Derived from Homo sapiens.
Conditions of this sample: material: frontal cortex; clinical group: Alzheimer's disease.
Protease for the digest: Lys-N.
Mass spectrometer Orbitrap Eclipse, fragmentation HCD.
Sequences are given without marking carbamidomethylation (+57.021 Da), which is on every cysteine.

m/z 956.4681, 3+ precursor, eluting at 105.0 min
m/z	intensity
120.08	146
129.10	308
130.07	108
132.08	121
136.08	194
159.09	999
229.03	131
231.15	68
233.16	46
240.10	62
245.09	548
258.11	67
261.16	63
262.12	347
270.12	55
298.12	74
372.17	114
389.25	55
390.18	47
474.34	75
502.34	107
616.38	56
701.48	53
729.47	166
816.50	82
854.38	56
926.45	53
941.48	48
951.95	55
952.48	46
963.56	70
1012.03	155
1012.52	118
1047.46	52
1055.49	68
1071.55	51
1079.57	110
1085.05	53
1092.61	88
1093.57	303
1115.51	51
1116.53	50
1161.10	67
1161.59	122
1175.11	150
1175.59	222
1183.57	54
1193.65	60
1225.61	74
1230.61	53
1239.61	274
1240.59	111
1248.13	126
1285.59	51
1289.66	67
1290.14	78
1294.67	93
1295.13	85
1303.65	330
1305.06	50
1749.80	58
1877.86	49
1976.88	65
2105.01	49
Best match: KLFIGGLSFETTEESLRNYYEQWG
Reliability: very strong
Mods: none
Error: +0.4 ppm
Explained intensity: 55%
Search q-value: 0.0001
Protein match: Heterogeneous nuclear ribonucleoproteins A2/B1 (HNRNPA2B1, P22626)
Location: 22-45
Observed mass: 2866.382 Da
Order not shown by the fragments: K1-F3, T12-L16, R17-N18, W23-G24
Peak identities: 159.09 -> immonium W, 262.12 -> y2+, 1303.65 -> b22++, 1093.57 -> b19++, 1239.61 -> b21++, 136.08 -> immonium Y, 729.47 -> b7+, 1012.03 -> b18++, 1175.11 -> b20++, 120.08 -> immonium F, 372.17 -> y3-H2O+, 502.34 -> b4+, 1092.61 -> b10+, 1295.13 -> b22-NH3++, 816.50 -> b8+, 474.34 -> a4+, 963.56 -> b9+, 258.11 -> int(EQ), 261.16 -> int(LF), 240.10 -> int(EQ-H2O), 1193.65 -> b11+, 616.38 -> b6+, 389.25 -> b3+, 1085.05 -> b19-NH3++, 1230.61 -> b21-H2O++, 1115.51 -> y8+, 390.18 -> y3+, 233.16 -> int(LF-CO)